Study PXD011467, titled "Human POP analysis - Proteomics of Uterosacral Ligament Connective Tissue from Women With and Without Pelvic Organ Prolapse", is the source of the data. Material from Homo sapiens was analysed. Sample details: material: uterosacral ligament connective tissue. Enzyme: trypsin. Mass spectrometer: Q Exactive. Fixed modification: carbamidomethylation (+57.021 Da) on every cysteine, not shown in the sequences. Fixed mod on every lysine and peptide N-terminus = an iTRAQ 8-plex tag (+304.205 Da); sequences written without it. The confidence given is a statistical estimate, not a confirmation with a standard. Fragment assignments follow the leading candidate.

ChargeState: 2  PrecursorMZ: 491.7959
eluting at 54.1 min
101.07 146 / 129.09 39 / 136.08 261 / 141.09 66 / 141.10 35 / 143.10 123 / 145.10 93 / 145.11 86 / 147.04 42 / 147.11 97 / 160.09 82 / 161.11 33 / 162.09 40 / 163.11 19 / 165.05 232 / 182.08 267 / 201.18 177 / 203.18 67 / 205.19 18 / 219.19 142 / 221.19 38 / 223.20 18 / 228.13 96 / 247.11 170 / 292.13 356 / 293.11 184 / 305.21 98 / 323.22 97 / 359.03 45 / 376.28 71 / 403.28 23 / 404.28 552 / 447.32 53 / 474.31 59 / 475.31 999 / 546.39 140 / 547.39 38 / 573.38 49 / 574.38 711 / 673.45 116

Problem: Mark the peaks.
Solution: y1 at 182.08; b1 at 404.28; b2 at 475.31; b3 at 574.38; b4 at 673.45; y3-H2O at 292.13; a1 at 376.28; a2 at 447.32; a3 at 546.39; int VAG at 228.13; Imm-Y at 136.08; intact tag at 305.21

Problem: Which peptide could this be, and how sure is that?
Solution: VAVVAGY
Probability correct: 0.90

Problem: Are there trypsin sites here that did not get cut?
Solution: No.

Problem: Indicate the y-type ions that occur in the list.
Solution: y1.

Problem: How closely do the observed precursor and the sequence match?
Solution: The expected m/z is 491.7974, making the error -3.0 ppm.

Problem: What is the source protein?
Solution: Adenosylhomocysteinase (AHCY, P23526), residues 215 to 221.